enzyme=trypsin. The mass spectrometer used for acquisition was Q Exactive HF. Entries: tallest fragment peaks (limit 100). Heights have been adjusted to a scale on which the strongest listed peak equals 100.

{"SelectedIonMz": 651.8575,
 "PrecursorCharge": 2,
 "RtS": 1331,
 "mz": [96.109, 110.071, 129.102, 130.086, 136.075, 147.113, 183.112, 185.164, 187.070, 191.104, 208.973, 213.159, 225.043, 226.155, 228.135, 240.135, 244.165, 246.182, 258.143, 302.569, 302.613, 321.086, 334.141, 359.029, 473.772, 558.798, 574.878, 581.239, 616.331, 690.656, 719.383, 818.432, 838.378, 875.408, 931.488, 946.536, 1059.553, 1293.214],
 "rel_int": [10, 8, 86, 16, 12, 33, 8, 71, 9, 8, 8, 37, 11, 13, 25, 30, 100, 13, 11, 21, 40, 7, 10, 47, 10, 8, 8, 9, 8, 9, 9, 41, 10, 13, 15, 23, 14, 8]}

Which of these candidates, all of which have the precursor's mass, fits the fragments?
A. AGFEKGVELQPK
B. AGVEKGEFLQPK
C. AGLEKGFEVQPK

B fits best. Matches among the b and y ions: 5 for A, 9 for B and 5 for C.

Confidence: almost certain, 99%
Explained peaks:
147.113 y1
244.165 y2
818.432 y7
946.536 y8
473.772 y8++
616.331 y11++
228.135 b3
931.488 b9
1059.553 b10
129.102 y1-H2O
130.086 y1-NH3
226.155 y2-H2O
334.141 int GEF